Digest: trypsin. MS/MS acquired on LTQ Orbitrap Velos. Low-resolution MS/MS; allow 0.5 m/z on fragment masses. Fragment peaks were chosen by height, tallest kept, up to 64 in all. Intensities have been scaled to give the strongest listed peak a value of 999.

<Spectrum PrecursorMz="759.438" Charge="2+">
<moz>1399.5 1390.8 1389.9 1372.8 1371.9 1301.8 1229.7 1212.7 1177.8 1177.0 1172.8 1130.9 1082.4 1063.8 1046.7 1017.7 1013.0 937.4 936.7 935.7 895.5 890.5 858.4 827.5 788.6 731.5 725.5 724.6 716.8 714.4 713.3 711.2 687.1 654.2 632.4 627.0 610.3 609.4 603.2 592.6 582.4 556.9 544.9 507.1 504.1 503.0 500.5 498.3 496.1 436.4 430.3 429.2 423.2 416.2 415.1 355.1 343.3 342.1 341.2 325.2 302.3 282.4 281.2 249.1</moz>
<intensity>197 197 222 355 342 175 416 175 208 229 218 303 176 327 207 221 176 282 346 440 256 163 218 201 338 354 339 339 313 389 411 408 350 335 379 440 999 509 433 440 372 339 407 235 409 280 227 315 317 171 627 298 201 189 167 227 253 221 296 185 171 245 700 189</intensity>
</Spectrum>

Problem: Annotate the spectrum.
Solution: 325.2: b4-NH3; 731.5: y7; 788.6: y8; 935.7: y9; 1017.7: b10; 1046.7: y10-NH3; 1063.8: y10; 1212.7: b12-NH3; 1229.7: b12; 1371.9: b14; 1389.9: y14; 1390.8: y14+i

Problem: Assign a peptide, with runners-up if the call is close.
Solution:
* KGGVLQFGTELVAAK (firm, 99%)

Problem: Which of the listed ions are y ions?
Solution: y7, y8, y9, y10 and y14.

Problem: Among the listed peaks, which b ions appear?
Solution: b10, b12 and b14.

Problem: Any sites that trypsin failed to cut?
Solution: The count is 1, after K1.

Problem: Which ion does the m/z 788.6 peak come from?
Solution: The peak at m/z 788.6 comes from y8, that is, the last 8 residues (GTELVAAK), charge 1+.